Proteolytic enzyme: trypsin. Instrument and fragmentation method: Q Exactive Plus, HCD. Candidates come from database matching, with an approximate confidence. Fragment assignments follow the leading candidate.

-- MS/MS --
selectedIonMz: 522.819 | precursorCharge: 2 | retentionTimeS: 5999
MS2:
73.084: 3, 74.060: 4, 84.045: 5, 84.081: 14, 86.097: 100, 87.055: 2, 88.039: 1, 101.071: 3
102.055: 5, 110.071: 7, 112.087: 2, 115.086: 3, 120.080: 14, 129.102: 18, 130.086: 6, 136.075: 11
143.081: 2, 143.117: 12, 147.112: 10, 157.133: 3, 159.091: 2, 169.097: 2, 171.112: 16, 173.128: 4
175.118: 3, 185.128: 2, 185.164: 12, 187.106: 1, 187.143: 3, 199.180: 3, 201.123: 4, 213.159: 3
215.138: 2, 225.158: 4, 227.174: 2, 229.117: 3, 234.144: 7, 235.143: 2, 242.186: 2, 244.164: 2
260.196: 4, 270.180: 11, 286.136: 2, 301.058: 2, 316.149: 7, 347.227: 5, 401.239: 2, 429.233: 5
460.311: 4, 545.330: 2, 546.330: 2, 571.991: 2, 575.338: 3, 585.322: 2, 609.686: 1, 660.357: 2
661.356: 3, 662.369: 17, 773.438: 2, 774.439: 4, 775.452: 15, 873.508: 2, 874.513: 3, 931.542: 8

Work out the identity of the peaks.
- y1, 147.112
- y2, 234.144
- y3, 347.227
- y4, 460.311
- y5, 575.338
- y6, 662.369
- y7, 775.452
- y8, 874.513
- y9, 931.542
- b2, 171.112
- b3, 270.180
- b6, 585.322
- y1-H2O, 129.102
- y1-NH3, 130.086
- a2, 143.117
- a3, 242.186
- int IS-CO, 173.128
- int VI-CO, 185.164
- int LL-CO, 199.180
- int IS, 201.123
- int VI, 213.159
- int LL, 227.174
- int N(deam)L, 229.117
- int ISN(deam), 316.149
- int ISN(deam)L, 429.233
- Imm-K-NH3, 84.081
- Imm-L/I, 86.097

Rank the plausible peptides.
LGVISN(deam)LLSK
Probability correct: 0.99
Could also be: -

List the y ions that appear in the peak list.
y1, y2, y3, y4, y5, y6, y7, y8 and y9.

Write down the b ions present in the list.
b2, b3 and b6.